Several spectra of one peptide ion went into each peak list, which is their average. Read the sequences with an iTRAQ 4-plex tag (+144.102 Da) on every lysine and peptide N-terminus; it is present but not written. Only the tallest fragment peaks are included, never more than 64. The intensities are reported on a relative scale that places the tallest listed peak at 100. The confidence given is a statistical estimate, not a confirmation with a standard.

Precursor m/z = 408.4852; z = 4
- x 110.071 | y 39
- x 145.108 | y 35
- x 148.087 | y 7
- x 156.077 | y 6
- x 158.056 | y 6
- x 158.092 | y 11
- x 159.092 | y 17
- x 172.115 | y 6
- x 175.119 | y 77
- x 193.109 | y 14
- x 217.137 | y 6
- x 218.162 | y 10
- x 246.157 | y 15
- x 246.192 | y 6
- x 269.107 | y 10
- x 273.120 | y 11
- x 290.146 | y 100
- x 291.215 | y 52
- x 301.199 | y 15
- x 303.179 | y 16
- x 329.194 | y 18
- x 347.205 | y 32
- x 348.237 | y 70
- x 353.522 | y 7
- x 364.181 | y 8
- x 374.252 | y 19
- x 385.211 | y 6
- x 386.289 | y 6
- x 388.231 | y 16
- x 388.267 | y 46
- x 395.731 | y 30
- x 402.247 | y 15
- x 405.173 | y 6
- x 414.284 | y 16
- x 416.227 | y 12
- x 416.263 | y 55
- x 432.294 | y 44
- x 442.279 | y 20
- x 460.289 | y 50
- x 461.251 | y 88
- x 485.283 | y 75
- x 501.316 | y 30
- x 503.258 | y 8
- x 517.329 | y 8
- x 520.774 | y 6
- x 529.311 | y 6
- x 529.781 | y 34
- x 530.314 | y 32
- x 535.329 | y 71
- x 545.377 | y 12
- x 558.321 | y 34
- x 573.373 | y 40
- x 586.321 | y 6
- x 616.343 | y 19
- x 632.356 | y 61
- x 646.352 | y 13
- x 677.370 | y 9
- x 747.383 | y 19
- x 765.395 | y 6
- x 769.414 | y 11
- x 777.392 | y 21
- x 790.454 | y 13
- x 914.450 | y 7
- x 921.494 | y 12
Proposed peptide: TTLLHMLKDDR
Est. probability: 99%
Elemental formula: C65[13C]6H123N19[15N]2O20S; Calculated monoisotopic mass: 1629.9116 Da; Intensity explained: 56%; Cleavages seen: 10 of 10
Fragment ions: y2 (290.146), y6²⁺ (461.251), y1 (175.119), int(MLKD) (632.356), b3 (460.289), a3 (432.294), b4 (573.373), imm. H (110.071), cleaved tag (145.108), y7²⁺ (529.781), b2 (347.205), int(LKD) (501.316), y5²⁺ (395.731), b3-H2O (442.279), int(LKDD) (616.343), b2-H2O (329.194), int(KD) (388.231), b1 (246.157), y5 (790.454), a4 (545.377), y6 (921.494), y2-NH3 (273.120), y1-NH3 (158.092), int(HM) (269.107), a1 (218.162), y4 (677.370), int(MLK) (517.329), int(KDD) (503.258), y7³⁺ (353.522), int(LK) (386.289), y8²⁺ (586.321), y3 (405.173), y7-H2O²⁺ (520.774)

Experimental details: Organism(s): Plasmodium falciparum. Dissociation method: HCD.